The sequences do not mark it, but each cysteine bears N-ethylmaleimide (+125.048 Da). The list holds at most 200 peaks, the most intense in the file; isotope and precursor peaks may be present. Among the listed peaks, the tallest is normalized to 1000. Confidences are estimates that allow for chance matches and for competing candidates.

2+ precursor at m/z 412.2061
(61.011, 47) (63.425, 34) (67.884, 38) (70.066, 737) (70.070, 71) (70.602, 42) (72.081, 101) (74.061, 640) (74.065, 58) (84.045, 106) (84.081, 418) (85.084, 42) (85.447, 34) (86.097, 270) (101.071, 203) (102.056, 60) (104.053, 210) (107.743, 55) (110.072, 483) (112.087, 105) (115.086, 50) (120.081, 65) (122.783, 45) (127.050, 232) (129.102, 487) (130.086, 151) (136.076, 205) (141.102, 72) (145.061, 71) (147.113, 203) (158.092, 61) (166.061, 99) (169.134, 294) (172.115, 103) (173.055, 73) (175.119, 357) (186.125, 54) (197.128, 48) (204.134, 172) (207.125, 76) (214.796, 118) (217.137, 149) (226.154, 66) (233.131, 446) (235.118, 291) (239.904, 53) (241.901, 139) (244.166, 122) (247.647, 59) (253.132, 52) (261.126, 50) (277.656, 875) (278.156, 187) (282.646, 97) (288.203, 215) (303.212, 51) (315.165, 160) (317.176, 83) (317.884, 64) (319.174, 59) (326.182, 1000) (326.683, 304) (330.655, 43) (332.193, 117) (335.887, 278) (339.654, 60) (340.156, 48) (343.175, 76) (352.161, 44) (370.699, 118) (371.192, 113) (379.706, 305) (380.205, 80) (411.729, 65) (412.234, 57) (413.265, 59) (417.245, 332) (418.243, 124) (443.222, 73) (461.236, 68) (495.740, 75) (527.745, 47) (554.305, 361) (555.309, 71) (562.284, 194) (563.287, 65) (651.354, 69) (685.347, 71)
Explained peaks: 70.066 (imm P); 84.045 (imm E-H2O); 86.097 (imm L/I); 102.056 (imm E); 110.072 (imm H); 112.087 (imm R-NH3); 145.061 (a2); 158.092 (y1-NH3); 173.055 (b2); 175.119 (y1); 277.656 (y4++); 278.156 (y4++ isotope); 288.203 (y2); 317.176 (y5-H2O++); 326.182 (y5++); 326.683 (y5++ isotope); 417.245 (y3); 554.305 (y4); 555.309 (y4 isotope); 651.354 (y5)
Matches:
* GDPHELR, 0.95
PTMs: none
Formula: C34H54N12O12
Error: -0.9 ppm
Share of listed intensity explained: 41%
Bond coverage: 5 of 6
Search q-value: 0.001
Residues the ladder does not order: G1-D2

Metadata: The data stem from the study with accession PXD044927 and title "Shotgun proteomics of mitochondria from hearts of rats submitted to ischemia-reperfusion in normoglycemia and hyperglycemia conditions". Species sampled: Rattus norvegicus. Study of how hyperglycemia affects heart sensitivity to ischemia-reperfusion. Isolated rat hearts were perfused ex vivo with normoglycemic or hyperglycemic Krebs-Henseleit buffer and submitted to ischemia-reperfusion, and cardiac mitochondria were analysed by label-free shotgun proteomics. Recorded for this sample: material: cardiac mitochondria; treatment: ex vivo ischemia-reperfusion; medium: hyperglycemic Krebs-Henseleit buffer. The proteins were cleaved with trypsin. Instrument for these spectra: Q Exactive HF.